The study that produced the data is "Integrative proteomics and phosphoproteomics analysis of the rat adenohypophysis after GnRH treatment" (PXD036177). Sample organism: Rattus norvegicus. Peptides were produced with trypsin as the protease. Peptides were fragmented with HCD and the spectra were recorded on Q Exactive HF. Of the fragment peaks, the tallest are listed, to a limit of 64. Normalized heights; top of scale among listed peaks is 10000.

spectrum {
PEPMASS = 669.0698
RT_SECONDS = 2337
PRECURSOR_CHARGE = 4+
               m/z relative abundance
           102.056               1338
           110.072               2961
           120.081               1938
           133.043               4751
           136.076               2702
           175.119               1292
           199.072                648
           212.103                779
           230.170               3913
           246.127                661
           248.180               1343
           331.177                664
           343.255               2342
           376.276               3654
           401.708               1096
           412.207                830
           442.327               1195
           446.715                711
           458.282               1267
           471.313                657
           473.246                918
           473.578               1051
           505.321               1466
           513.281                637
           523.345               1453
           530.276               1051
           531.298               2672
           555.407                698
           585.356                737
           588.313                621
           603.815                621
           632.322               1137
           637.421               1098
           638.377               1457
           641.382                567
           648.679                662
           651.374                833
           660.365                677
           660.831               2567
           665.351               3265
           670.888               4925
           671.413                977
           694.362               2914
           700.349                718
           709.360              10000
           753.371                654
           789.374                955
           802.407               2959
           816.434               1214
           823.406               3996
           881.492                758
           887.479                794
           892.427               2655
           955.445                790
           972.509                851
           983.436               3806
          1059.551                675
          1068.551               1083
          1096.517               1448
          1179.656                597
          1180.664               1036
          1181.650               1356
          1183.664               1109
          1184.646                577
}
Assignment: [+229.1629]-EATYEC[+57.0215]LC[+57.0215]PGGFSGLHC[+57.0215]EK[+229.1629], 99%
Mods: a TMT 6/10/11-plex tag on the N-terminus, carbamidomethylation on C6, carbamidomethylation on C8, carbamidomethylation on C17 and a TMT 6/10/11-plex tag on K19
Theoretical neutral mass: 2672.2439 Da
Precursor mass error: +2.3 ppm
Intensity explained: 63%
Organism: Rattus norvegicus
Fragment ions:
102.056,immonium E
110.072,immonium H
120.081,immonium F
133.043,immonium C(cam)
136.076,immonium Y
212.103,int(PGG)
230.170,intact tag
376.276,y1
401.708,y4++
473.246,y11+++
473.578,y11+++ isotope
505.321,y2
530.276,y7++
531.298,b3
603.815,y8++
632.322,y9++
660.831,y10++
665.351,y3
694.362,b4
700.349,y11-H2O++
709.360,y11++
789.374,y12++
802.407,y4
823.406,b5
955.445,a6
972.509,y6
983.436,b6
1059.551,y7
1096.517,b7